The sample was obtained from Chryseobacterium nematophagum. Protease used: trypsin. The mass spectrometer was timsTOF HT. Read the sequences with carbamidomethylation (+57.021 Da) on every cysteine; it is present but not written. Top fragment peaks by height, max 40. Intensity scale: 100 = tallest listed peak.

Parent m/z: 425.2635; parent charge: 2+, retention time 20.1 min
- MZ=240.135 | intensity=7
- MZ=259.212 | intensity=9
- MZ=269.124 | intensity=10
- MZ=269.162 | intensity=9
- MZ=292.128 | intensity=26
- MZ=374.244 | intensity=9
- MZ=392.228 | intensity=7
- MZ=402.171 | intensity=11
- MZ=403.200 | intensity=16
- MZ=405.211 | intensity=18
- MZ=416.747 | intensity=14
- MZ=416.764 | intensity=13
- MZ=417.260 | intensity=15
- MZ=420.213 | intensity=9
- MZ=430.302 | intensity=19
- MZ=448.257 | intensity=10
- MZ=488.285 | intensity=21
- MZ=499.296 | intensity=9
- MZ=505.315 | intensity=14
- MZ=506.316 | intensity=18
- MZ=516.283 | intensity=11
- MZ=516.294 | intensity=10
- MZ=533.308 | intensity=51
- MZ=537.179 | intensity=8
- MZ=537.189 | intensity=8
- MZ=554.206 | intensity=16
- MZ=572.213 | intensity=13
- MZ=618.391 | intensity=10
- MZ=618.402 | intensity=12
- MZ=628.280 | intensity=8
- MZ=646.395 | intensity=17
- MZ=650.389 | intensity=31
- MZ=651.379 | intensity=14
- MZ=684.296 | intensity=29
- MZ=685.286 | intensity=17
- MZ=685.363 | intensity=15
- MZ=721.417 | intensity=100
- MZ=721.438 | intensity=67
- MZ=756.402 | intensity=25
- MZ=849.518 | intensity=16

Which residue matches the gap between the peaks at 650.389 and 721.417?
Observed difference: 71.028. Matching residue: alanine (A). Residue mass: 71.037.

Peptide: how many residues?
Length: 8 residues.

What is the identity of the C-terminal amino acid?
Lysine (K)

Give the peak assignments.
430.30 is y4, 650.39 is y6 +GY, 721.42 is y7 +A, 533.31 is b5, 646.40 is b6 +I, 240.14 is b3-NH3, 403.20 is b4-NH3, 516.28 is b5-NH3, 505.32 is a5, 618.40 is a6, 416.75 is precursor-NH3^2+, 849.52 is precursor, 292.13 is internal AGY, 405.21 is internal AGYI

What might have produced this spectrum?
KAGYIIGK (prob. 0.99)

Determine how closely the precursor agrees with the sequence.
The calculated m/z comes out at 425.2633, for an error of +0.5 ppm.

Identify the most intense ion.
It is y7 at m/z 721.417: the last 7 residues (AGYIIGK), charge 1+.